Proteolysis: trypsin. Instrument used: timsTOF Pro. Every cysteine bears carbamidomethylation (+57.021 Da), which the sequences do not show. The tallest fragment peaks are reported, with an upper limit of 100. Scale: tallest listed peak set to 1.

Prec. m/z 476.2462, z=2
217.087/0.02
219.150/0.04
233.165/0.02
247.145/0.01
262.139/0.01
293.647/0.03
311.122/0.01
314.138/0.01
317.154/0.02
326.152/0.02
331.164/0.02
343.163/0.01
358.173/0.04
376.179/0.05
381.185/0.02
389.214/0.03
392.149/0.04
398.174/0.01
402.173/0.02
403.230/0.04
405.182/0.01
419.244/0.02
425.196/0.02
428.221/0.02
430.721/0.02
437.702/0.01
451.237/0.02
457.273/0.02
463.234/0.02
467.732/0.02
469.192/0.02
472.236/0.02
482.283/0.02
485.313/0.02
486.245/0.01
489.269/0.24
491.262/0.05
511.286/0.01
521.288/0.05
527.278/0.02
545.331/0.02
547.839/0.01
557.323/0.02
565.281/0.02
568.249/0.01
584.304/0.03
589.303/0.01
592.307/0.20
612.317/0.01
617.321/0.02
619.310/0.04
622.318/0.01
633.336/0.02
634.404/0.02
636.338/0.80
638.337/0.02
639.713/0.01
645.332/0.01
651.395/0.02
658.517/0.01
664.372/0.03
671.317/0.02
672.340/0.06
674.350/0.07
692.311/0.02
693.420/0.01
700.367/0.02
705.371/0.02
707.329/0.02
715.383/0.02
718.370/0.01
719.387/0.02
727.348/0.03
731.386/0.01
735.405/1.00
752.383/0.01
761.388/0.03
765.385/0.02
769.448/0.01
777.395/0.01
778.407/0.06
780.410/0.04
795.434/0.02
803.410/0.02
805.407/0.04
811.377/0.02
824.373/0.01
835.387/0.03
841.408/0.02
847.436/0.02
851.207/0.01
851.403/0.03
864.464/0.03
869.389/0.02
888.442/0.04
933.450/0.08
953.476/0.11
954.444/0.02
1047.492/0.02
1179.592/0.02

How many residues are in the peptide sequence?
It has 8 residues.

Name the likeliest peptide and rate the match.
SEVFLNDK (prob. 98%)

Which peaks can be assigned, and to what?
219.150 [int. VF-CO]; 247.145 [int. VF]; 262.139 [y2]; 343.163 [int. LND]; 358.173 [y3-H2O]; 376.179 [y3]; 467.732 [precursor-NH3++]; 472.236 [y4-NH3]; 489.269 [y4]; 619.310 [y5-NH3]; 636.338 [y5]; 672.340 [b6-H2O]; 718.370 [y6-NH3]; 735.405 [y6]; 847.436 [y7-NH3]

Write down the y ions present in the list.
y2, y3, y4, y5 and y6.

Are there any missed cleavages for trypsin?
None were missed.

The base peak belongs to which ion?
m/z 735.405: y6, the last 6 residues (VFLNDK), charge 1+.